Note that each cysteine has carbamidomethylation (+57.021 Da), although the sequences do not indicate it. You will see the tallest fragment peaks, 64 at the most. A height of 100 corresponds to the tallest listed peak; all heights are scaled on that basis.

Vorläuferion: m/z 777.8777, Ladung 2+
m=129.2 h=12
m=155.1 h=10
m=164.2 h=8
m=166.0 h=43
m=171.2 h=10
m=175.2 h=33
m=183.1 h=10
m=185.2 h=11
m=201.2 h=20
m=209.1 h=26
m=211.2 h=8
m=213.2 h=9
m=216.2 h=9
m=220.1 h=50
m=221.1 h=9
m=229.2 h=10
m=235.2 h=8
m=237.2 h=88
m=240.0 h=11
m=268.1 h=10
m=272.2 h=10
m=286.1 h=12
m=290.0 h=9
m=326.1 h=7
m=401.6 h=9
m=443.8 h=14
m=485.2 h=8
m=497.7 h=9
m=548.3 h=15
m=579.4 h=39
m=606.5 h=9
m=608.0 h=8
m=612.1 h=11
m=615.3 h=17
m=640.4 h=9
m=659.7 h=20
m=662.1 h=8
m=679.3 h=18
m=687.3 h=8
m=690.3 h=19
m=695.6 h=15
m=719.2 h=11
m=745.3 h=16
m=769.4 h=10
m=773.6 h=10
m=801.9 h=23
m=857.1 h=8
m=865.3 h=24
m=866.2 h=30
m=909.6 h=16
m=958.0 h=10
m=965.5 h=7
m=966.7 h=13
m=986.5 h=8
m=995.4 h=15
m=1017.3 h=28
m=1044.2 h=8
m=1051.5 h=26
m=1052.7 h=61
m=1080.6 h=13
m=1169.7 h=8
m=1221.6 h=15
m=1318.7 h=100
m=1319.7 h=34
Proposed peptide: VHPGLGEWMSANTR
Posterior probability: 0.99
PTMs: none
Elemental formula: C67H103N21O20S
Monoisotopic mass: 1553.7409 Da
Error: -0.0 ppm
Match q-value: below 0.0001
Observed mass: 1553.741 Da
Residues whose order the peaks leave open: V1-H2, G4-L5, S10-N12
What each peak is: 1318.7 -> y12, 237.2 -> b2, 1319.7 -> y12 isotope, 175.2 -> y1, 209.1 -> a2, 1051.5 -> y9, 865.3 -> y7, 690.3 -> b7, 679.3 -> y6, 548.3 -> y5, 1221.6 -> y11, 640.4 -> b12++, 497.7 -> y8++

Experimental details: The origin of the sample is Mycolicibacterium smegmatis. Sample details: material: whole cells; medium: Middlebrook 7H9; time: mid-exponential phase (OD600 0.8); genotype: wild type. The protease used was trypsin. MS instrument: Orbitrap Fusion. The fragment scans are low resolution (about ±0.5 m/z).